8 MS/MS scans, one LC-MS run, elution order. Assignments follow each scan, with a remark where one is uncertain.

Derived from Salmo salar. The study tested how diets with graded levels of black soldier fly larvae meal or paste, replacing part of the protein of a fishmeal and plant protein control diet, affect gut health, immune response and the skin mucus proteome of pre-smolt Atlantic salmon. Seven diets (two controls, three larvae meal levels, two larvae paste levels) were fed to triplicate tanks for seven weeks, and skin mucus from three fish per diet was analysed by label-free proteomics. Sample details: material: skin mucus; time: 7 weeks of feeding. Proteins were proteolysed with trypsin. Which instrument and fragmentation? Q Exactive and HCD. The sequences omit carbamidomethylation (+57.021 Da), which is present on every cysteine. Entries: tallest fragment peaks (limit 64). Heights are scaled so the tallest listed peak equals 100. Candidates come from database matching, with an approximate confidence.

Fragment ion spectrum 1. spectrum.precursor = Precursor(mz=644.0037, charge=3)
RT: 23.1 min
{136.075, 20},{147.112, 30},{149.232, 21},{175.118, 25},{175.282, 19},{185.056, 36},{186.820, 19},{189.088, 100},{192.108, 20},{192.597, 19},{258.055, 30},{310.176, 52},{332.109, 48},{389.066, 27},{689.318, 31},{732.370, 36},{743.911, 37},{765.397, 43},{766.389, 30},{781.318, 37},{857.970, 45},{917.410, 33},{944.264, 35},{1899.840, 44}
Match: none found

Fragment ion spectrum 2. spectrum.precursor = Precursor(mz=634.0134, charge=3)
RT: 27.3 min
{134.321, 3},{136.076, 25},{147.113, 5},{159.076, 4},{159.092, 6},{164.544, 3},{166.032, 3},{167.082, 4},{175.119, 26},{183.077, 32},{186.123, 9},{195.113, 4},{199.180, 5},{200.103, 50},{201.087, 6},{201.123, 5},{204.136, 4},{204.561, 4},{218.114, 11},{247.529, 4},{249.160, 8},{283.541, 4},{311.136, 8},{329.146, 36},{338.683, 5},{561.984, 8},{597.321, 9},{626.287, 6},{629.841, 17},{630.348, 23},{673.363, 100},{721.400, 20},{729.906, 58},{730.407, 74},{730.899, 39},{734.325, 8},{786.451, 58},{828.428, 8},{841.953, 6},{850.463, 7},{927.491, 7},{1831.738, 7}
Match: (+42.01)-SAQIISGKEVSAQVRER
Posterior probability: 90%
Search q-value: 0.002 | Order taken from the database: S1-A2, G7-E16
Fragment assignments:
- y1 +R, 175.119
- y11++, 629.841
- y12++ +S, 673.363
- y13++ +I, 729.906
- y14++ +I, 786.451
- b2 +(+42.01)-SA, 201.087
- b3 +Q, 329.146
- y7-NH3, 828.428
- y8-NH3, 927.491
- y13-NH3++, 721.400
- b2-H2O, 183.077
- b3-H2O, 311.136
- SA internal, 159.076
- GK internal, 186.123
- AQ internal, 200.103
- IS internal, 201.123
- y13++ 13C, 730.407

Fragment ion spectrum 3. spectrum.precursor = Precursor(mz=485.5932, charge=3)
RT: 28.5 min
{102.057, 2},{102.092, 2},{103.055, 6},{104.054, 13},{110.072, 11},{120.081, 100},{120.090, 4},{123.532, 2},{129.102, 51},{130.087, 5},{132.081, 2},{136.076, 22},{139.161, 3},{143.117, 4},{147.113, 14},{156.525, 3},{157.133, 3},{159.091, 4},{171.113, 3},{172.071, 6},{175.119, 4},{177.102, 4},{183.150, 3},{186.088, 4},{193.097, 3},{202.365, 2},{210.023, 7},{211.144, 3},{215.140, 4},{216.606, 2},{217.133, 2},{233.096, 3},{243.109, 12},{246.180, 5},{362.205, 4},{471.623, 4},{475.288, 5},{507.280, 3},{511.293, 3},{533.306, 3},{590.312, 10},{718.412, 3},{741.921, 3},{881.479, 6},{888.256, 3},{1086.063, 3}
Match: FGNAALYKDLGSAK
Posterior probability: 98%
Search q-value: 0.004 | Order taken from the database: F1-A4, A5-L6, G11-A13
Fragment assignments:
- y1 +K, 147.113
- y4 +GSA, 362.205
- y5 +L, 475.288
- y6 +D, 590.312
- y7 +K, 718.412
- y8 +Y, 881.479
- y10++ +AL, 533.306
- y1-H2O, 129.102
- y1-NH3, 130.087
- a2, 177.102
- LG-CO internal, 143.117
- LG internal, 171.113
- GN internal, 172.071
- NA internal, 186.088
- GNA internal, 243.109
- F immonium, 120.081
- Y immonium, 136.076

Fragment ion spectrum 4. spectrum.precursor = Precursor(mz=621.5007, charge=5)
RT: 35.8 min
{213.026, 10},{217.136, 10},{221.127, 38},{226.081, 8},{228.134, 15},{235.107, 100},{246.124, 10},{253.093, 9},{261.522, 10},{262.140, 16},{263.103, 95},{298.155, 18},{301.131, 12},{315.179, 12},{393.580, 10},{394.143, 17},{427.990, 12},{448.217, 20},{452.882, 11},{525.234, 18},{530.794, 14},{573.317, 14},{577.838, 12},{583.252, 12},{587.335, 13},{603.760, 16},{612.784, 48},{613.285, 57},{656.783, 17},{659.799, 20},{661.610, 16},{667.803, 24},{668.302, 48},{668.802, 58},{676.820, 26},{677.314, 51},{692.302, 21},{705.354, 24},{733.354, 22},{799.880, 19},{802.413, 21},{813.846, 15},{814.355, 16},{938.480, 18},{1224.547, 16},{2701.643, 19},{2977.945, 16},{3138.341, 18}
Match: no reliable match

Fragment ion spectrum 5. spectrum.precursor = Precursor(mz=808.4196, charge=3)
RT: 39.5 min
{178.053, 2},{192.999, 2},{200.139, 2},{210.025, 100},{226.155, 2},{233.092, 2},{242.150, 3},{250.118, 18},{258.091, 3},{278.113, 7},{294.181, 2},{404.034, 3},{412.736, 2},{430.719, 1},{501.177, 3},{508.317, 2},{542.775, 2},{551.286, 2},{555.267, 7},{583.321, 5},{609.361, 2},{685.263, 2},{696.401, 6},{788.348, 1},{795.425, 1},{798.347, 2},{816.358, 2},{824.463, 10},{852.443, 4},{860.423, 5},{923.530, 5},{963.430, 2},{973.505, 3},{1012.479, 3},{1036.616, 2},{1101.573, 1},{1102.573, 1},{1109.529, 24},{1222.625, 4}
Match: NYPKQTQIQVLPCGGETTLFK as its M+1 isotope
Posterior probability: 90%
Order taken from the database: N1-Y2, P3-Q7, G15-E16, T18-L19, F20-K21
Fragment assignments:
- y2 +FK, 294.181
- y4 +TL, 508.317
- y5 +T, 609.361
- y7 +GE, 795.425
- y8 +G, 852.443
- y9 +C, 1012.479
- y10 +P, 1109.529
- y10++, 555.267
- y11 +L, 1222.625
- b2 +NY, 278.113
- b7, 860.423
- b7++, 430.719
- b8 +I, 973.505
- b9 +Q, 1101.573
- b9++, 551.286
- b9-NH3++, 542.775
- a2, 250.118
- PCGGE internal, 501.177
- PKQTQ internal, 583.321
- PKQTQI internal, 696.401
- b9 13C, 1102.573

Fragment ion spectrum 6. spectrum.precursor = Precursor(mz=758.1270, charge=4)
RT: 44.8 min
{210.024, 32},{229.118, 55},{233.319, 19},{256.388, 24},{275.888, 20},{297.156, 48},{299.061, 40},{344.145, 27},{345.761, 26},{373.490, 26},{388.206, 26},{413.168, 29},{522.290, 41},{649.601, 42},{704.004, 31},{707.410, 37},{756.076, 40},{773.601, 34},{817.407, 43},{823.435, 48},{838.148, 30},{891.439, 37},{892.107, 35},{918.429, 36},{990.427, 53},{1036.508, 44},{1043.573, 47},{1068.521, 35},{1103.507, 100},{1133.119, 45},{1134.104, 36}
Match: none found

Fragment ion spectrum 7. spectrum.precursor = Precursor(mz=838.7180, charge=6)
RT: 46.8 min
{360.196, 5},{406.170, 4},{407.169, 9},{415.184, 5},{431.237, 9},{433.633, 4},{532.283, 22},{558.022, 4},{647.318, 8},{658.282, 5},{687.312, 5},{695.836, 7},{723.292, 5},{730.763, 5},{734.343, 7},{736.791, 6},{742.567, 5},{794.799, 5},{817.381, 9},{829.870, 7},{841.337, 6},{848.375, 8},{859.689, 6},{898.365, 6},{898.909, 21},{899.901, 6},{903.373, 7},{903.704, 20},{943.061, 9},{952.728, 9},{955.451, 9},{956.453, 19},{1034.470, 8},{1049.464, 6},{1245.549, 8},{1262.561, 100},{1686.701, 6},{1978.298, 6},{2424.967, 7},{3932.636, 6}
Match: unidentified

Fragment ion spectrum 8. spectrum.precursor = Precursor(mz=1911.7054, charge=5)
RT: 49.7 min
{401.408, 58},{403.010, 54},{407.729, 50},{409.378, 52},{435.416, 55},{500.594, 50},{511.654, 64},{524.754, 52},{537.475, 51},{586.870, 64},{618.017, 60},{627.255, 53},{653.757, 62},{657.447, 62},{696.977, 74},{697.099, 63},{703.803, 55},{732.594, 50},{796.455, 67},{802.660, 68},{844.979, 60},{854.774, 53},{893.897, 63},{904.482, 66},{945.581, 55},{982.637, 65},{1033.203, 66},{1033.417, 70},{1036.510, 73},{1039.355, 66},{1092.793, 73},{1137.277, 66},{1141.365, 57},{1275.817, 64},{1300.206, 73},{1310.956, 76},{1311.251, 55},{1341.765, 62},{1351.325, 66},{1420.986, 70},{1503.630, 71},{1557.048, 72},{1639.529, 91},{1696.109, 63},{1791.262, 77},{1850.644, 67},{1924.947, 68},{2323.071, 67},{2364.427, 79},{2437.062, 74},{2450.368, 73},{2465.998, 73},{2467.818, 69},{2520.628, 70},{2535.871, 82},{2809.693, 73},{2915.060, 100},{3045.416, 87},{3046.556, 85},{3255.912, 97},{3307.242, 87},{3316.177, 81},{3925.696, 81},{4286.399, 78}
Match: none found